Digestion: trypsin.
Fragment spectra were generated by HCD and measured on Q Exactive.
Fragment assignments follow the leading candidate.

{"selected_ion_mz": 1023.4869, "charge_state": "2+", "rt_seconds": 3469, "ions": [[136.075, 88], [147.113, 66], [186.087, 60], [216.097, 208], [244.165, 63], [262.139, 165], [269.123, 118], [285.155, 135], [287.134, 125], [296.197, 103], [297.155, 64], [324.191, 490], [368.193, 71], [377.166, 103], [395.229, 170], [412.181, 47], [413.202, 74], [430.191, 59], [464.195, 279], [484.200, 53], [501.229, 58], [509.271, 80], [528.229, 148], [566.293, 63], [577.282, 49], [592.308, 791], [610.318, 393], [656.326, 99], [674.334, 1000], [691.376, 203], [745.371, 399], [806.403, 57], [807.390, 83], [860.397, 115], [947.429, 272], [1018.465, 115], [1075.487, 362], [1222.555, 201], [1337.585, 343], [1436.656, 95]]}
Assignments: 147.113 [y1 +K], 262.139 [y2 +D], 377.166 [y3 +D], 464.195 [y4 +S], 577.282 [y5 +L], 674.334 [y6 +P], 745.371 [y7 +A], 860.397 [y8 +D], 947.429 [y9 +S], 1018.465 [y10 +A], 1075.487 [y11 +G], 1222.555 [y12 +F], 1337.585 [y13 +D], 1436.656 [y14 +V], 324.191 [b3 +[-17.0265]-QIV], 395.229 [b4 +A], 509.271 [b5 +N], 610.318 [b6 +T], 656.326 [y6-H2O], 592.308 [b6-H2O], 691.376 [b7-H2O], 806.403 [b8-H2O], 807.390 [b8-NH3], 296.197 [a3], 186.087 [internal AN], 216.097 [internal NT], 269.123 [internal ANT-H2O], 285.155 [internal VAN], 287.134 [internal ANT], 413.202 [internal PLSD], 430.191 [internal NTVD], 528.229 [internal PLSDD]
Peptide call: [-17.0265]-QIVANTVDFGASDAPLSDDK
Reliability: secure
PTMs: cyclisation to pyroglutamate on the N-terminus
Molecular formula: C88H136N22O34
Mass error: +0.2 ppm
Matched intensity: 93%
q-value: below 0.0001
Precursor neutral mass: 2044.959 Da